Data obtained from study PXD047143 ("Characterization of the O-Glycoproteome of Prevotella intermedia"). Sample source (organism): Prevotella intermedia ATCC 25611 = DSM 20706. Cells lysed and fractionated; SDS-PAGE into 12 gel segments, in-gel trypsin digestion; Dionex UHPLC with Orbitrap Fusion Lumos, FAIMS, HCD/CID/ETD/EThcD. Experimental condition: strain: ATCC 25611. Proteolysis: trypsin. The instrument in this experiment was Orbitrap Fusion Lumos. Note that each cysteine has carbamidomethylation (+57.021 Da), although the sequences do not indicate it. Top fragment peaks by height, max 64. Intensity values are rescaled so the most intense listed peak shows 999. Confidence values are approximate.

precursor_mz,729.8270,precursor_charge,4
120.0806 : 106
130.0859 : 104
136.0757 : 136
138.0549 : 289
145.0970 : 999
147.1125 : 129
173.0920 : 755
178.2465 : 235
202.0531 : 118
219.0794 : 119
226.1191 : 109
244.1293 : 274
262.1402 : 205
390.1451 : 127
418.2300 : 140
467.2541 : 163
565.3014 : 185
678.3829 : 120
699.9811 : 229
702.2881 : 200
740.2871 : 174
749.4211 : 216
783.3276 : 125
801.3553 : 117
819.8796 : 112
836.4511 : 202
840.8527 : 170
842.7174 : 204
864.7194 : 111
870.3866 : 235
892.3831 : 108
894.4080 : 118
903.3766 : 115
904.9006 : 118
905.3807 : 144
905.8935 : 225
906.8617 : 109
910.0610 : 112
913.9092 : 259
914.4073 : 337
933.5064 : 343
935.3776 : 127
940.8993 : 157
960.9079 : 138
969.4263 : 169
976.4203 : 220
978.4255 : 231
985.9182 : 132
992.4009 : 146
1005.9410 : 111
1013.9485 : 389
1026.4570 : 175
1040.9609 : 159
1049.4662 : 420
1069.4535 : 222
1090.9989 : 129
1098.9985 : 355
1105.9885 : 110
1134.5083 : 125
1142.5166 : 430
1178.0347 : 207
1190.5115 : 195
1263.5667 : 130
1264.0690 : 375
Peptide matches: unknown
Measured neutral mass: 2915.279 Da